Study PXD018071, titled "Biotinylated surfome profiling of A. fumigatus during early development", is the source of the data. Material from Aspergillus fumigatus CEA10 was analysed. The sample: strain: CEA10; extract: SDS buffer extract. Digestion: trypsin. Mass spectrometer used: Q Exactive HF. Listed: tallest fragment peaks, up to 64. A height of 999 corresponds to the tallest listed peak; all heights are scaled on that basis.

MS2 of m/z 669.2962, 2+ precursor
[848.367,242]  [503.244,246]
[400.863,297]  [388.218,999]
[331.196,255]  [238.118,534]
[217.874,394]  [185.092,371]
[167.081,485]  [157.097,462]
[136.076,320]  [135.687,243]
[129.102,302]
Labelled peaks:
* 331.20 = y3 +PSK
* 388.22 = y4 +G
* 503.24 = y5 +D
* 848.37 = y8 +TED
* 185.09 = b2 +PS
* 129.10 = y1-18
* 167.08 = b2-18
* 238.12 = b3-18
* 157.10 = a2
Top candidate: PSASFTEDDGPSK
Certainty: 90%
PTMs: none
Precursor error: -0.3 ppm
Matched intensity: 76%
Source protein: THO complex subunit 2 (KXV57_003695, A0A9P8NKN3)